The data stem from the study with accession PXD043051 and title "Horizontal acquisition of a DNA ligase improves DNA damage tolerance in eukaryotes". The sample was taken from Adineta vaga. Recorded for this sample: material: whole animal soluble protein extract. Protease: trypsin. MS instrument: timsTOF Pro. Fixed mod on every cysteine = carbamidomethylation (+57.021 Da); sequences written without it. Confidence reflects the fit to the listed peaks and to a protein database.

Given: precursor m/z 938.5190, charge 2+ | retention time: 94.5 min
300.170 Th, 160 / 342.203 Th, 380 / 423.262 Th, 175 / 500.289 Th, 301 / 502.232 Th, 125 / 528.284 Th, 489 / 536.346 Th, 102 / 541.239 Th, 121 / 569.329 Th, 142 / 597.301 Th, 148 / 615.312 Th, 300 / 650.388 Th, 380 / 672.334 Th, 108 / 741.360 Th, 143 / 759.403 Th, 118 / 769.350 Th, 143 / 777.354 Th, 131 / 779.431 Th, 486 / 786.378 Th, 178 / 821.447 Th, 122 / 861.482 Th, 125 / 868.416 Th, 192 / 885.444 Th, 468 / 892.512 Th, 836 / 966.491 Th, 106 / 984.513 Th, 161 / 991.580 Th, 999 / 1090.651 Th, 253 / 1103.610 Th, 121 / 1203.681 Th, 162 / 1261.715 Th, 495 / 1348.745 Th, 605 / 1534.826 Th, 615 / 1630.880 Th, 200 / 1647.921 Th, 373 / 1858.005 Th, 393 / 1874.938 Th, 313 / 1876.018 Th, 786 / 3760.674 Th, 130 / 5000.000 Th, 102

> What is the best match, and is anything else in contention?
IDLWSGNVVLENLYLK [0.99]

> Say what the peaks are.
991.580: y8; 892.512: y7; 1876.018: precursor; 1534.826: y13; 1348.745: y12; 1261.715: y11; 528.284: b4; 779.431: y6; 885.444: b8; 650.388: y5; 342.203: b3; 1647.921: y14; 500.289: a4; 615.312: b5; 1090.651: y9; 1630.880: y14-NH3; 868.416: b8-NH3; 786.378: b7; 423.262: y3; 984.513: b9; 300.170: LW internal; 597.301: b5-H2O; 769.350: b7-NH3; 502.232: DLWS internal; 759.403: y13-NH3++; 672.334: b6; 966.491: b9-H2O; 536.346: y4

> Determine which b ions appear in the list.
b3, b4, b5, b6, b7, b8 and b9.

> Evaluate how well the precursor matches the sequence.
theoretical_mz=938.5144; error=+4.9 ppm.

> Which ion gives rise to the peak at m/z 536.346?
The peak at m/z 536.346 belongs to y4, i.e. the last 4 residues (LYLK), charge 1+.